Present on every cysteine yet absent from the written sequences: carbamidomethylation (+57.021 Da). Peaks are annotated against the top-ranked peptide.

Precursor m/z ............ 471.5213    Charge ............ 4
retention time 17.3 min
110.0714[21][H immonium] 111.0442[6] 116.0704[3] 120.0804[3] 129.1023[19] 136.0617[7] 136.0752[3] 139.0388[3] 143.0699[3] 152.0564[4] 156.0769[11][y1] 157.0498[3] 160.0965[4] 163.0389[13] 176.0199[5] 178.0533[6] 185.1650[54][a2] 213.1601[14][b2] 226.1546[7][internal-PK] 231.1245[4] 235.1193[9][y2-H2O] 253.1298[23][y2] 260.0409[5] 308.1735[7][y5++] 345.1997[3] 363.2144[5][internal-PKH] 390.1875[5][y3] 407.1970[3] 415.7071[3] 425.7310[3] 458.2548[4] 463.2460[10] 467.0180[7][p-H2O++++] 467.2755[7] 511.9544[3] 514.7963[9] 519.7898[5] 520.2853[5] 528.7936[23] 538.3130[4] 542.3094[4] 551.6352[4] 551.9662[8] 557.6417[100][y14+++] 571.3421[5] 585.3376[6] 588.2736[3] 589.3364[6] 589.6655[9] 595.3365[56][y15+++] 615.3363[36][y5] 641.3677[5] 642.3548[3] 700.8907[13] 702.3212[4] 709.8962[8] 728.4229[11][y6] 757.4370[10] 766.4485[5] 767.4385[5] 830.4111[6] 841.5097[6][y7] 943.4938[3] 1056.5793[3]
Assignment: VLSTRNENKLLPKHPH - 99%
PTMs: none
Elemental formula: C83H139N27O23
Calculated monoisotopic mass: 1882.0537 Da
Precursor mass error: +1.3 ppm
Intensity explained: 57%
Bonds covered: 8 of 15
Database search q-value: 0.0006
Protein: Desmoglein-2 (DSG2, Q14126)
Organism: Homo sapiens

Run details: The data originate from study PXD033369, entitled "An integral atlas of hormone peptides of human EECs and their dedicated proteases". The sample was taken from Homo sapiens. Sample details: genotype: CPE knockout. Protease: none. Instrument: Orbitrap Exploris 480.